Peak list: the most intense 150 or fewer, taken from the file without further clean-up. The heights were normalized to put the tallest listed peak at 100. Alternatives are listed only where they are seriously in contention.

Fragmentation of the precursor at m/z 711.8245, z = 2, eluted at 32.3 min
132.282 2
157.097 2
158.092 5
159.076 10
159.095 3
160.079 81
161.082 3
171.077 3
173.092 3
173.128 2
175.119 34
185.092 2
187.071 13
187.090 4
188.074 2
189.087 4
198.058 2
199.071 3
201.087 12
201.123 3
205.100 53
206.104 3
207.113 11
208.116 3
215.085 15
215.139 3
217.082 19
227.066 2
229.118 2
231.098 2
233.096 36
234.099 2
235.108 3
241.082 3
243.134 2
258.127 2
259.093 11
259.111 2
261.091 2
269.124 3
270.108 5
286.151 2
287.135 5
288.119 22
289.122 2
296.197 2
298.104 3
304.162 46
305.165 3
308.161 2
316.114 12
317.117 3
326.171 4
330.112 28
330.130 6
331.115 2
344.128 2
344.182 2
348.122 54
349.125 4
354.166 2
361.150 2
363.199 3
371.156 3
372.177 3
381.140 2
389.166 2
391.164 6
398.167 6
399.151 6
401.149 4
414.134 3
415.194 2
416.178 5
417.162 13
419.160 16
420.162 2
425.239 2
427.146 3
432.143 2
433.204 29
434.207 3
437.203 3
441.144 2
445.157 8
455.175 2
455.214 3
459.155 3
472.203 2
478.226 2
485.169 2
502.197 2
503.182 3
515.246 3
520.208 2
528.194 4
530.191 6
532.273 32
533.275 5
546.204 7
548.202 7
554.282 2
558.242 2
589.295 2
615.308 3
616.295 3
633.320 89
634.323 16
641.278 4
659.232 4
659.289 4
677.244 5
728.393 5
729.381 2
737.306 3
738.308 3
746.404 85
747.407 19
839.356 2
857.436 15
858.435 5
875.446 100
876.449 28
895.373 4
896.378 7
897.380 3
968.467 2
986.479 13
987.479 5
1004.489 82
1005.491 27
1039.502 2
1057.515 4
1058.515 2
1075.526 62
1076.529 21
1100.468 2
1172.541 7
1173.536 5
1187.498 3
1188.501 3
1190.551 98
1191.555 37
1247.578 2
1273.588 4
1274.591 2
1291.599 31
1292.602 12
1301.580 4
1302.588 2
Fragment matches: {"158.092": "y1-NH3", "159.076": "int DA-CO", "173.092": "int AE-CO", "173.128": "int TV-CO", "175.119": "y1", "187.071": "int DA", "188.074": "int DA M+1", "189.087": "int TD-CO", "199.071": "int TD-H2O", "201.087": "int AE", "201.123": "int TV", "205.100": "a2", "206.104": "a2 M+1", "215.085": "b2-H2O", "215.139": "int LT", "217.082": "int TD", "229.118": "int VE", "231.098": "int EE-CO", "233.096": "b2", "234.099": "b2 M+1", "241.082": "int EE-H2O", "243.134": "int EL", "259.093": "int EE", "270.108": "int TDA-H2O", "286.151": "y2-H2O", "287.135": "y2-NH3", "288.119": "int TDA", "289.122": "int TDA M+1", "298.104": "int DAE-H2O", "304.162": "y2", "305.165": "y2 M+1", "316.114": "int DAE", "317.117": "int DAE M+1", "326.171": "int ELT-H2O", "330.112": "b3-H2O", "330.130": "int AEE", "331.115": "b3-H2O M+1", "344.182": "int ELT", "348.122": "b3", "349.125": "b3 M+1", "354.166": "int EEL-H2O", "372.177": "int EEL", "391.164": "a4", "401.149": "b4-H2O", "415.194": "y3-H2O", "416.178": "y3-NH3", "417.162": "int TDAE", "419.160": "b4", "420.162": "b4 M+1", "433.204": "y3", "434.207": "y3 M+1", "445.157": "int DAEE", "515.246": "y4-NH3", "520.208": "a5", "530.191": "b5-H2O", "532.273": "y4", "533.275": "y4 M+1", "548.202": "b5", "615.308": "y5-H2O", "616.295": "y5-NH3", "633.320": "y5", "634.323": "y5 M+1", "659.232": "b6-H2O", "677.244": "b6", "728.393": "y6-H2O", "729.381": "y6-NH3", "746.404": "y6", "747.407": "y6 M+1", "857.436": "y7-H2O", "858.435": "y7-H2O M+1", "875.446": "y7", "876.449": "y7 M+1", "986.479": "y8-H2O", "987.479": "y8-H2O M+1", "1004.489": "y8", "1005.491": "y8 M+1", "1057.515": "y9-H2O", "1058.515": "y9-H2O M+1", "1075.526": "y9", "1076.529": "y9 M+1", "1172.541": "y10-H2O", "1173.536": "y10-H2O M+1", "1190.551": "y10", "1191.555": "y10 M+1", "1273.588": "y11-H2O", "1274.591": "y11-H2O M+1", "1291.599": "y11", "1292.602": "y11 M+1"}
First choice: MTDAEELTVEER
Probability correct: 99%
PTMs: none; Elemental formula: C57H95N15O25S; Error: +0.0 ppm; Cleavages seen: 11 of 11; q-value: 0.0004; Observed mass: 1421.634 Da; Residues whose order the peaks leave open: none

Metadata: Peptides were generated by digestion with trypsin. The mass spectrometer used was Orbitrap Fusion, with HCD as the fragmentation method.